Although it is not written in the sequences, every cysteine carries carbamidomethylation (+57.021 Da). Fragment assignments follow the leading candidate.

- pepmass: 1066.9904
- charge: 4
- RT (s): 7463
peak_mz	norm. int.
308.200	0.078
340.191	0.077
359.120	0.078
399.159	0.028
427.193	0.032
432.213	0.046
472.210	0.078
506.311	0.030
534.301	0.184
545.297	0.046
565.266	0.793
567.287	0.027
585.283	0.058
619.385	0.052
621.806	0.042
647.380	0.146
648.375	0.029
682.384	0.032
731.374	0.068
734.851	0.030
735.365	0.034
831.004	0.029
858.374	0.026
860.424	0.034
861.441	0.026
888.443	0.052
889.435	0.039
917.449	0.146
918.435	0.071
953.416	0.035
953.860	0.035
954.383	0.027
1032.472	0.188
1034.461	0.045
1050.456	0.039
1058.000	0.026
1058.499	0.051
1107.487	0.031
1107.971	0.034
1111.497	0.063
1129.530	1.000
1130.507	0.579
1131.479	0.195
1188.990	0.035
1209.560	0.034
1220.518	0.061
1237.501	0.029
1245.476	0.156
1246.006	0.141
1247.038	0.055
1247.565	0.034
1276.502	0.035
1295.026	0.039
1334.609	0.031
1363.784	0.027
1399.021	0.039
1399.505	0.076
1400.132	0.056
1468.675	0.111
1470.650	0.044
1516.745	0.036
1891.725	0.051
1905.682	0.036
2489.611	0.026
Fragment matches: y9 at 1129.530, y9^2 at 565.266, y8 at 1032.472, PPLPE internal at 534.301, b21^2 at 1245.476, PPLPEI internal at 647.380, y7 at 917.449, y12 at 1468.675, b5 at 472.210, PPL internal at 308.200, b4 at 359.120, LPE internal at 340.191, y5 at 731.374, y9-H2O at 1111.497, b6 at 585.283, y15^2 at 888.443, y3 at 432.213, y4 at 545.297, y10^2 at 621.806, y6 at 860.424, y12^2 at 734.851, b6-H2O at 567.287
Likeliest peptide: DGGELLCCDTCPSSYHIHCLNPPLPEIPN(+0.98)GEWLCPR 90%
Molecular formula: C182H274N50O59S5
Error: +17.4 ppm
Intensity explained: 59%
Bonds covered: 13 of 35
Precursor neutral mass: 4263.932 Da
Residues whose order the peaks leave open: D1-E4, C7-N21, P22-L24, P25-E26, C34-R36

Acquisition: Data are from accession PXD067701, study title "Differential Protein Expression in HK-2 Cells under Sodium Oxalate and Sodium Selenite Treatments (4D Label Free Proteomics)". Sample organism: Homo sapiens. The sample: strain: HK-2; material: cells; treatment: sodium oxalate. The digest was prepared with trypsin. The measurements used Q Exactive as the mass spectrometer and HCD for fragmentation.